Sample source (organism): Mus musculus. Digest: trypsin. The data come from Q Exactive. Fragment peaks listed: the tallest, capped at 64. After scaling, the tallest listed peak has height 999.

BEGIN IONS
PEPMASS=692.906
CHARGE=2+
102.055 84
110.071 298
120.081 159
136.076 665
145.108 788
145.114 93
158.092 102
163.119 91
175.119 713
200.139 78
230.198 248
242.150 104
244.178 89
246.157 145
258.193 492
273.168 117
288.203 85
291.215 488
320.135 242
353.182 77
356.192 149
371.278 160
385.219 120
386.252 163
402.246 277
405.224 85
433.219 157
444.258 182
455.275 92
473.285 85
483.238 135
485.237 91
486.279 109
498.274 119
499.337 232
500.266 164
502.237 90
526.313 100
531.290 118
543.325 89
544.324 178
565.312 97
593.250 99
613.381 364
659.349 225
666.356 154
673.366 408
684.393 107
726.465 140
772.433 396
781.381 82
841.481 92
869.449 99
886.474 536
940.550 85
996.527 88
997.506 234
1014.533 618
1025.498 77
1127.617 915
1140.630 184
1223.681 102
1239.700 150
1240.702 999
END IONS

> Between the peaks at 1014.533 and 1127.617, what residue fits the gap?
The separation is 113.084, consistent with leucine or isoleucine (L/I) at residue mass 113.084.

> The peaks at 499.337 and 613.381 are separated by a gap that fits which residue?
The distance between the peaks is 114.044, which fits the residue mass of asparagine (N), 114.043.

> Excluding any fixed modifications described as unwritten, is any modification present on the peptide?
Yes, an iTRAQ 4-plex tag on the N-terminus.

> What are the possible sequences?
[iTRAQ4plex]-LLQNIQENIR, 99%

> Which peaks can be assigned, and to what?
175.119 y1
288.203 y2
402.246 y3
531.290 y4
659.349 y5
772.433 y6
886.474 y7
1014.533 y8
1127.617 y9
258.193 b1
371.278 b2
499.337 b3
613.381 b4
726.465 b5
158.092 y1-NH3
385.219 y3-NH3
869.449 y7-NH3
996.527 y8-H2O
997.506 y8-NH3
230.198 a1
684.393 p-NH3^2
242.150 internal LQ
356.192 internal LQN
485.237 internal NIQE
102.055 Imm-E
145.108 whole tag

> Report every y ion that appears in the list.
y1, y2, y3, y4, y5, y6, y7, y8 and y9.

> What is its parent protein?
Immunity-related GTPase family M protein 1 (Irgm1, Q60766), residues 206 to 215; number of other genes with the same peptide: 1.

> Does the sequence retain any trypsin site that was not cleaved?
Missed sites: 0.